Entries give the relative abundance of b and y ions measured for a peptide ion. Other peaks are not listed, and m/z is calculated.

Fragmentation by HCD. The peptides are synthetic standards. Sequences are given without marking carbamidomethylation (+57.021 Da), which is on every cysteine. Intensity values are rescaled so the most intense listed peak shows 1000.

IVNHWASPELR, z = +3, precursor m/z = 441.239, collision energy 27
(175.119 106)(y1) (213.160 116)(b2) (257.653 443)(y4 2+) (288.203 474)(y2) (301.169 44)(y5 2+)
(325.674 37)(b5 2+) (417.246 168)(y3) (464.262 57)(b4) (498.257 332)(y8 2+) (514.298 1000)(y4)
(555.278 439)(y9 2+) (601.330 416)(y5) (604.812 421)(y10 2+) (650.341 60)(b5) (672.367 540)(y6)
(721.378 125)(b6) (808.410 50)(b7) (858.447 552)(y7) (995.506 34)(y8)

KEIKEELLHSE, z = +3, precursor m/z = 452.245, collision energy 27
(148.060 290)(y1) (235.092 1000)(y2) (250.166 20)(b4 2+) (258.145 48)(b2) (299.663 55)(y5 2+)
(314.687 111)(b5 2+) (371.229 228)(b3) (372.151 328)(y3) (379.208 77)(b6 2+) (428.706 20)(y7 2+)
(435.750 77)(b7 2+) (485.235 320)(y4) (492.292 55)(b8 2+) (492.753 266)(y8 2+) (499.324 116)(b4)
(549.295 440)(y9 2+) (560.822 566)(b9 2+) (598.320 312)(y5) (604.338 116)(b10 2+) (613.817 797)(y10 2+)
(628.366 15)(b5) (727.362 222)(y6) (757.409 27)(b6) (856.405 151)(y7) (870.493 28)(b7)
(983.577 77)(b8) (984.500 51)(y8)

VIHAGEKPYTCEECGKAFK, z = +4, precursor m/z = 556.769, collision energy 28
(147.113 72)(y1) (213.160 97)(b2) (275.671 13)(y5 2+) (294.181 36)(y2) (350.219 264)(b3)
(355.686 70)(y6 2+) (365.218 54)(y3) (368.211 15)(b7 2+) (416.737 13)(b8 2+) (420.208 39)(y7 2+)
(421.256 71)(b4) (478.277 17)(b5) (484.729 12)(y8 2+) (493.313 11)(y4) (497.220 219)(y12 3+)
(498.269 17)(b9 2+) (539.918 19)(y13 3+) (548.793 38)(b10 2+) (550.335 81)(y5) (564.744 65)(y9 2+)
(601.940 189)(y15 3+) (607.320 73)(b6) (615.268 100)(y10 2+) (625.619 474)(y16 3+) (644.298 26)(b17 3+)
(671.305 1000)(y17 3+) (693.320 115)(b18 3+) (693.330 115)(b12 2+) (696.800 54)(y11 2+) (709.000 71)(y18 3+)
(710.365 90)(y6) (735.415 55)(b7) (745.326 182)(y12 2+) (757.851 54)(b13 2+) (809.374 14)(y13 2+)
(839.408 42)(y7) (866.377 8)(b15 2+) (873.895 13)(y14 2+) (902.406 46)(y15 2+) (937.924 52)(y16 2+)
(968.451 25)(y8) (1128.481 11)(y9) (1229.529 13)(y10)

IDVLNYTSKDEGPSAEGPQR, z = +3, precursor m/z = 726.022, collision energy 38
(175.119 303)(y1) (229.118 848)(b2) (303.178 22)(y2) (328.187 575)(b3) (400.230 157)(y3)
(421.212 56)(y8 2+) (457.252 1000)(y4) (586.294 327)(y5) (635.805 127)(y12 2+) (657.331 326)(y6)
(679.321 105)(y13 2+) (718.377 26)(b6) (729.845 106)(y14 2+) (744.363 395)(y7) (811.376 109)(y15 2+)
(841.416 546)(y8) (860.407 69)(b16 2+) (868.398 77)(y16 2+) (898.438 894)(y9) (924.940 28)(y17 2+)
(1027.480 414)(y10) (1142.507 557)(y11) (1270.602 129)(y12) (1357.634 146)(y13) (1458.682 101)(y14)

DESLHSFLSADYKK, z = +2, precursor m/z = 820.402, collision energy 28
(147.113 281)(y1) (245.077 156)(b2) (275.208 232)(y2) (332.109 286)(b3) (438.271 634)(y3)
(553.298 110)(y4) (582.252 542)(b5) (598.309 688)(y10 2+) (601.770 36)(b11 2+) (624.335 95)(y5)
(654.851 207)(y11 2+) (669.284 289)(b6) (698.367 536)(y12 2+) (711.367 312)(y6) (747.349 119)(b13 2+)
(762.888 540)(y13 2+) (816.352 190)(b7) (824.451 288)(y7) (929.436 356)(b8) (971.520 432)(y8)
(1016.468 90)(b9) (1058.552 1000)(y9) (1087.505 97)(b10) (1195.611 607)(y10) (1202.532 783)(b11)
(1308.695 45)(y11) (1365.596 415)(b12) (1395.727 49)(y12) (1493.691 176)(b13)

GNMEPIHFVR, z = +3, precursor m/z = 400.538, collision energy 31
(172.072 270)(b2) (175.119 375)(y1) (274.187 175)(y2) (279.661 885)(y4 2+) (336.203 157)(y5 2+)
(384.729 738)(y6 2+) (421.256 615)(y3) (449.251 16)(y7 2+) (558.315 1000)(y4) (671.399 229)(y5)
(768.452 468)(y6) (897.494 21)(y7)

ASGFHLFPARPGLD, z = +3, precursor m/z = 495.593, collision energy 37
(134.045 83)(y1) (159.076 101)(b2) (247.129 19)(y2) (304.150 10)(y3) (363.201 57)(y7 2+)
(401.203 290)(y4) (500.225 85)(b5) (557.304 68)(y5) (561.806 54)(y10 2+) (613.309 74)(b6)
(628.341 173)(y6) (707.367 48)(y13 2+) (725.394 1000)(y7) (760.378 26)(b7) (872.462 648)(y8)
(985.547 409)(y9) (1122.605 42)(y10)

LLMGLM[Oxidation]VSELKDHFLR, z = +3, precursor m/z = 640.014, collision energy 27
(175.119 29)(y1) (218.139 11)(y3 2+) (227.175 344)(b2) (288.203 13)(y2) (358.216 24)(b3)
(415.237 18)(b4) (572.330 29)(y4) (572.809 28)(y9 2+) (622.343 54)(y10 2+) (687.357 27)(y5)
(695.861 110)(y11 2+) (752.403 59)(y12 2+) (780.914 446)(y13 2+) (815.452 17)(y6) (846.434 1000)(y14 2+)
(902.976 136)(y15 2+) (928.536 13)(y7) (1144.611 21)(y9) (1243.679 9)(y10)

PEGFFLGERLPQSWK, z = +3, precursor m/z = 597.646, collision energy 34
(147.113 775)(y1) (227.103 672)(b2) (284.124 457)(b3) (333.192 188)(y2) (420.224 280)(y3)
(550.796 107)(y9 2+) (607.338 167)(y10 2+) (645.336 357)(y5) (680.872 286)(y11 2+) (686.356 188)(b12 2+)
(754.406 267)(y12 2+) (758.420 161)(y6) (782.917 908)(y13 2+) (847.438 1000)(y14 2+) (1100.585 223)(y9)